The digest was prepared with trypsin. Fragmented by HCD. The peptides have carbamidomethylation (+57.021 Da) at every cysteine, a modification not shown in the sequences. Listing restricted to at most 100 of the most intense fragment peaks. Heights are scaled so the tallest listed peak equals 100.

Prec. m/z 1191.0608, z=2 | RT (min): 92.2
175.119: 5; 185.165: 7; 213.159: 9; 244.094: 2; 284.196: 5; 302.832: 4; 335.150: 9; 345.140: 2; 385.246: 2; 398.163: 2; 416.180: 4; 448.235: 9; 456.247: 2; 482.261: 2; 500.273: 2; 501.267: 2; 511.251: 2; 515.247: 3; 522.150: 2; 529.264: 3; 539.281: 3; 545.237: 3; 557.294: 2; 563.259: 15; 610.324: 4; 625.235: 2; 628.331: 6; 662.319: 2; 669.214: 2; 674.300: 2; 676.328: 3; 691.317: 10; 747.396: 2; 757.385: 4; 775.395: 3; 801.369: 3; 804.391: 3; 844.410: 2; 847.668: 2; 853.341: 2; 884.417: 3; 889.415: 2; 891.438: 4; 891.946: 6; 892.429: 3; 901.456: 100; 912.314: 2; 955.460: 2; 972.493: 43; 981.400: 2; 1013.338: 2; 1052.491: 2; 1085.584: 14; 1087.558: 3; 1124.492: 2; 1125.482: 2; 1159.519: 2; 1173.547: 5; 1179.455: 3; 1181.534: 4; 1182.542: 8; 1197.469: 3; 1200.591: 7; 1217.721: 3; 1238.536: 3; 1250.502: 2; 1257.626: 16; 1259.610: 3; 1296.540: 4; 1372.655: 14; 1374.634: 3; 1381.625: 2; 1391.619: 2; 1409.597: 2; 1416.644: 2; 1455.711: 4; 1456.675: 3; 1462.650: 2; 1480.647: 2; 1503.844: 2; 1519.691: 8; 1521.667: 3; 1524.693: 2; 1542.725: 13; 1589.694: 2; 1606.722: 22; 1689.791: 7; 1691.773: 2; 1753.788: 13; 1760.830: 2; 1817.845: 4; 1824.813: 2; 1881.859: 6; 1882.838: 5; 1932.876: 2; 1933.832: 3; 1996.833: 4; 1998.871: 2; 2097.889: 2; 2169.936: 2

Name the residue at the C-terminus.
Residue: arginine (R).

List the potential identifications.
LVATDGAFSM(ox)DGDIAPLQDICR, confident

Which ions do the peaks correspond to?
901.456: y7 | 972.493: y8 | 1606.722: y14 | 1257.626: y11 | 563.259: y4 | 1372.655: y12 | 1085.584: y9 | 1753.788: y15 | 1542.725: y14-CH4SO | 691.317: y5 | 448.235: y3 | 213.159: b2 | 335.150: y2 | 1519.691: y13 | 1182.542: precursor-NH3++ | 1689.791: y15-CH4SO | 1200.591: y10 | 185.165: a2 | 628.331: b7 | 1881.859: y17 | 175.119: y1 | 284.196: b3 | 610.324: b7-H2O | 1296.540: b13 | 1181.534: b12 | 757.385: b8-H2O | 1817.845: y17-CH4SO | 775.395: b8 | 884.417: y7-NH3 | 804.391: y6 | 539.281: b6-H2O | 1480.647: b15 | 557.294: b6 | 1824.813: y16 | 345.140: internal ATDG | 844.410: b9-H2O | 955.460: y8-NH3 | 482.261: b5-H2O | 244.094: internal QD | 385.246: b4 | 500.273: b5 | 1462.650: b15-H2O | 1589.694: y14-NH3 | 1760.830: y16-CH4SO | 2097.889: y19 | 1932.876: y18-CH4SO | 674.300: y5-NH3 | 1391.619: b14-H2O | 1124.492: b11